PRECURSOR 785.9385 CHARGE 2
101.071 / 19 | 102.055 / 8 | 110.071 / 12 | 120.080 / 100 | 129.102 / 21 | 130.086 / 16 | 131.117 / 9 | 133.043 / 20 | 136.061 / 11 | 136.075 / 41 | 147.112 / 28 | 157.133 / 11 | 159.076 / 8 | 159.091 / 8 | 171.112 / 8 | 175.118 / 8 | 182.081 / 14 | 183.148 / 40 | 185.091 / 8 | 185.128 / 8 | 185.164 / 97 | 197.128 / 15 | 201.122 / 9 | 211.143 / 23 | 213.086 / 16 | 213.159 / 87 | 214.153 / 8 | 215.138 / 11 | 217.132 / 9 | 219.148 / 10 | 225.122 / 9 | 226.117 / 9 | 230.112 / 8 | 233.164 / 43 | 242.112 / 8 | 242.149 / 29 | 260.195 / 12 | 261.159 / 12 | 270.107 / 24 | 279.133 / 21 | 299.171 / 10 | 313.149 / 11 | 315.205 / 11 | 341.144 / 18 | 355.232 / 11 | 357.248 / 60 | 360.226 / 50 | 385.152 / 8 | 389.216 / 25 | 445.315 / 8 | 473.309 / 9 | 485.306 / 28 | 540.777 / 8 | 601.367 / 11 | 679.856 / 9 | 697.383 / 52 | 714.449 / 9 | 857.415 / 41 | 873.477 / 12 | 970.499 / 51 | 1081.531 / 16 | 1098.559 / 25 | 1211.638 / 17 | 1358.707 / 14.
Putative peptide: IVFIQLC(cam)PDGAPIK (confidence 99%)
Theoretical neutral mass: 1569.8589 Da
Mass error: +2.3 ppm
Share of listed intensity explained: 78%
Bonds covered: 10 of 13
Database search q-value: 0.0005
Protein: Actin-depolymerizing factor 1, putative (Bm636, A0A0K0JMU6)
Species: Brugia malayi
Residues whose order the peaks leave open: I1-V2, P8-D9, G10-A11
Explained peaks:
101.071 / 19 imm(Q) | 102.055 / 8 ? | 110.071 / 12 ? | 120.080 / 100 imm(F) | 129.102 / 21 y1-H2O | 130.086 / 16 y1-NH3 | 131.117 / 9 ? | 133.043 / 20 imm(C(cam)) | 136.061 / 11 ? | 136.075 / 41 ? | 147.112 / 28 y1 | 157.133 / 11 ? | 159.076 / 8 ? | 159.091 / 8 ? | 171.112 / 8 ? | 175.118 / 8 ? | 182.081 / 14 ? | 183.148 / 40 internal-PI-CO | 185.091 / 8 internal-PD-CO | 185.128 / 8 ? | 185.164 / 97 a2 | 197.128 / 15 ? | 201.122 / 9 ? | 211.143 / 23 internal-PI | 213.086 / 16 internal-PD | 213.159 / 87 b2 | 214.153 / 8 internal-IQ-CO | 215.138 / 11 ? | 217.132 / 9 ? | 219.148 / 10 ? | 225.122 / 9 ? | 226.117 / 9 internal-GAP | 230.112 / 8 ? | 233.164 / 43 internal-FI-CO | 242.112 / 8 ? | 242.149 / 29 internal-IQ | 260.195 / 12 y2 | 261.159 / 12 internal-FI | 270.107 / 24 internal-PDG | 279.133 / 21 ? | 299.171 / 10 ? | 313.149 / 11 ? | 315.205 / 11 ? | 341.144 / 18 internal-PDGA | 355.232 / 11 internal-IQL | 357.248 / 60 y3 | 360.226 / 50 b3 | 385.152 / 8 ? | 389.216 / 25 internal-FIQ | 445.315 / 8 a4 | 473.309 / 9 b4 | 485.306 / 28 y5 | 540.777 / 8 y10-H2O++ | 601.367 / 11 b5 | 679.856 / 9 y12++ | 697.383 / 52 y7 | 714.449 / 9 b6 | 857.415 / 41 y8 | 873.477 / 12 ? | 970.499 / 51 y9 | 1081.531 / 16 y10-NH3 | 1098.559 / 25 y10 | 1211.638 / 17 y11 | 1358.707 / 14 y12.

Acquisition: The material is from Brugia malayi. Worm lysis in SDS/DTT, FASP trypsin digestion, optional Fbs1-GYR N-glycopeptide enrichment, PNGase F deglycosylation in 18O water; nanoLC C18 (Aurora 25 cm) 180 min gradient, Q Exactive, top-10 stepped-energy HCD, technical triplicates. Protease used: trypsin. The mass spectrometer used was Q Exactive, with HCD as the fragmentation method.